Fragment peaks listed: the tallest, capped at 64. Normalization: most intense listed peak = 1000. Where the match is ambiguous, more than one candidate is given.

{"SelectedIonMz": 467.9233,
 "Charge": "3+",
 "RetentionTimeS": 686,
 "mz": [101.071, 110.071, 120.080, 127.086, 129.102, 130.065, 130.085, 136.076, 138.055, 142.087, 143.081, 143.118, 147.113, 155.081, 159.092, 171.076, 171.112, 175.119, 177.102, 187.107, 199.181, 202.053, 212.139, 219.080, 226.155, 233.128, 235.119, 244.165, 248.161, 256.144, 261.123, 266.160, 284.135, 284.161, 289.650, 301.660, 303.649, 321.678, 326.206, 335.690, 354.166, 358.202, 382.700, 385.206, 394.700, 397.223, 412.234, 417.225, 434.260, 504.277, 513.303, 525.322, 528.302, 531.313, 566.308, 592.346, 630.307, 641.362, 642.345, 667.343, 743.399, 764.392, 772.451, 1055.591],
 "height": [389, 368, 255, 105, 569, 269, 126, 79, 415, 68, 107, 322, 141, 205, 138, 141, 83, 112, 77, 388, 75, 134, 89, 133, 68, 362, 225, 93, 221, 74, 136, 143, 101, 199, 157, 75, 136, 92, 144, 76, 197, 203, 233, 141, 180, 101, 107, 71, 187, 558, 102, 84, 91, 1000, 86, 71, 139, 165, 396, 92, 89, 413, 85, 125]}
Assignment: AM[Oxidation]KPWIQPK[Carboxymethyl]TK, probability 75%; else other, probability 25%
Measured neutral mass: 1400.748 Da
Fragment assignments: {"y1": 147.113, "y2": 248.161, "y3": 434.260, "y4": 531.313, "y4²⁺": 266.160, "y6": 772.451, "y8": 1055.591, "y8²⁺": 528.302, "y9²⁺": 592.346, "b2": 219.080, "b5": 630.307, "b6": 743.399, "y1-H2O": 129.102, "y1-NH3": 130.085, "y4-H2O": 513.303, "y5-H2O": 641.362, "y5-NH3": 642.345, "y5-NH3²⁺": 321.678, "b2-CH4SO": 155.081, "b5-CH4SO": 566.308, "int PK[Carboxymethyl]T": 385.206, "int PWI": 397.223, "int KPW": 412.234, "int KPWI": 525.322, "immonium Q": 101.071, "immonium W": 159.092}

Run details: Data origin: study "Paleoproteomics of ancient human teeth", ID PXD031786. The specimen is from Homo sapiens. The sample: material: ancient tooth. Protease used: trypsin. MS instrument: Orbitrap Exploris 480.